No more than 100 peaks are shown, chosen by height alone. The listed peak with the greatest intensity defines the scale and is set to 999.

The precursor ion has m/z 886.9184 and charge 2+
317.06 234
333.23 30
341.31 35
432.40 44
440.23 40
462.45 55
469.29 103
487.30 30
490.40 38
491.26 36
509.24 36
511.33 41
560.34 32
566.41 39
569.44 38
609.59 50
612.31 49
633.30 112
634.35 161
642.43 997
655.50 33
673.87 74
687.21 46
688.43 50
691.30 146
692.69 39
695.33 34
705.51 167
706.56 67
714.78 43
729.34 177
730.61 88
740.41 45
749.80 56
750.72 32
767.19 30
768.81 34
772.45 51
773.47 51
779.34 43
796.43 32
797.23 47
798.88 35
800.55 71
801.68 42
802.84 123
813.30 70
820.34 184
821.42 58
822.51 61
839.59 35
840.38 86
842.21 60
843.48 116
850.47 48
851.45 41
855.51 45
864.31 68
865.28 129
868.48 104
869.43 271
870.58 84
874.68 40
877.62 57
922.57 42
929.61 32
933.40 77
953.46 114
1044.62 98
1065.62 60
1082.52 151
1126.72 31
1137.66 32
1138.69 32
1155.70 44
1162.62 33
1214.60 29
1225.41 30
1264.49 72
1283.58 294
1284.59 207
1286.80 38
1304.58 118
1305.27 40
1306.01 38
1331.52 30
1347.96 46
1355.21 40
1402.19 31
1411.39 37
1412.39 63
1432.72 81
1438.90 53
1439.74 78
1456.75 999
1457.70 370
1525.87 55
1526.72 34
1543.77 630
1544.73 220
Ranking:
1. VIQQPNC(cam)LEC(cam)TISPN (confidence 0.99)
Formula: C73H121N21O26S2
Calculated mass: 1771.8233 Da
Cleavages seen: 8 of 14
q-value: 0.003
Protein match: Spore coat protein E (HNR31_003393, A0A7V9Z9J1)
Protein positions: 108-122
Taxon: Thermaerobacillus caldiproteolyticus
Termini: one end was not made by the enzyme
Stretches of unproven order: V1-Q3, N6-C7, C10-I12, P14-N15
Fragment ions: b12 = 1456.75, b13 = 1543.77, b12 isotope = 1457.70, y3 = 317.06, b13 isotope = 1544.73, y7 = 820.34, b9 = 1082.52, y6 = 691.30, y11 = 1304.58, b8 = 953.46, b4 = 469.29, b7 = 840.38, y12 = 1432.72, b12-NH3 = 1439.74, y8 = 933.40, y7 isotope = 821.42, b5 = 566.41, b3 = 341.31, a10 = 1214.60

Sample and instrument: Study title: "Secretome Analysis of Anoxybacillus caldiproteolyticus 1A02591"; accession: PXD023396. This one is from Thermaerobacillus caldiproteolyticus. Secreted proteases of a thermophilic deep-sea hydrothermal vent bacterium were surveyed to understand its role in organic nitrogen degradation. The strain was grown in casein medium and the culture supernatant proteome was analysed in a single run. Recorded for this sample: strain: 1A02591; material: culture supernatant (secretome); medium: casein medium (0.3% casein, 0.2% yeast extract, artificial seawater, pH 7.5); time: 12 h growth at 55°C; extract: TCA/acetone precipitated proteins, trypsin digest; genome: JAEILW000000000. Proteolytic enzyme: trypsin. Instrument: LTQ Orbitrap Elite (fragmentation by CID). Fragment masses are of low resolution, good to about 0.5 m/z.